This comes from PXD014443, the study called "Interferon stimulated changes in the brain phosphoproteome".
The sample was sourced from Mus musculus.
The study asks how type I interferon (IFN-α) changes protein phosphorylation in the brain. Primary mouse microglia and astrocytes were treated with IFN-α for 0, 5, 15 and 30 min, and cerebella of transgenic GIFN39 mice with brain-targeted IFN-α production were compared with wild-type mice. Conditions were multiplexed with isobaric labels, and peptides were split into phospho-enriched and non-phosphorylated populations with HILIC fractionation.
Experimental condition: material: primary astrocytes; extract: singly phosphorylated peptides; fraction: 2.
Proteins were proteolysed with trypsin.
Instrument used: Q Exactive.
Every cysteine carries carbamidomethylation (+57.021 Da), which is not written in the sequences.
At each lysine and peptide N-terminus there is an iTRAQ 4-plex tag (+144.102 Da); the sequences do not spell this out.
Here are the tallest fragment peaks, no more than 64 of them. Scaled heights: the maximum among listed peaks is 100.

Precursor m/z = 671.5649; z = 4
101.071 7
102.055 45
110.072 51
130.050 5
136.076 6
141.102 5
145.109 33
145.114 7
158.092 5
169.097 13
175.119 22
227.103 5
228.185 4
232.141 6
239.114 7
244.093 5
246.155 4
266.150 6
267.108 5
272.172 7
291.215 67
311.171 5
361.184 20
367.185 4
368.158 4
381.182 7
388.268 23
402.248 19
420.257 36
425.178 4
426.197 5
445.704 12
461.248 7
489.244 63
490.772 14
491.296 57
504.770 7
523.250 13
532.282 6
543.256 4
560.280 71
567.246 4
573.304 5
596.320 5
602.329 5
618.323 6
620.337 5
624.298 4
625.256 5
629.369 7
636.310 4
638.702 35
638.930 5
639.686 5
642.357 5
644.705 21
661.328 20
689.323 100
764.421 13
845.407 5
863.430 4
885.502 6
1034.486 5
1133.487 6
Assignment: SEQAEPPAAADTHEAGDQNEAEK (probable)
PTMs: only the fixed ones | Elemental formula: C104[13C]6H171N31[15N]2O45 | Calculated mass: 2682.2249 Da | Mass error: +2.1 ppm | Share of listed intensity explained: 73% | Bonds covered: 10 of 22 | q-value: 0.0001 | Observed mass: 2682.230 Da
Peak identities: 689.323 = b5+, 560.280 = b4+, 291.215 = y1+, 489.244 = b3+, 491.296 = y3+, 110.072 = Imm-H, 102.055 = Imm-E, 420.257 = y2+, 145.109 = whole tag, 361.184 = b2+, 661.328 = a5+, 402.248 = y2-H2O+, 169.097 = int PA, 523.250 = int PPAAAD, 239.114 = int TH, 461.248 = a3+, 101.071 = Imm-Q, 266.150 = int PPA, 232.141 = b1+, 532.282 = a4+, 1034.486 = y8+, 426.197 = int QAEP, 244.093 = int DQ, 602.329 = y4-H2O+, 620.337 = y4+, 267.108 = int HE, 227.103 = int EP, 311.171 = int PAAA, 141.102 = int PA-CO, 845.407 = y6-NH3+, 543.256 = b4-NH3+, 425.178 = int ADTH, 368.158 = int THE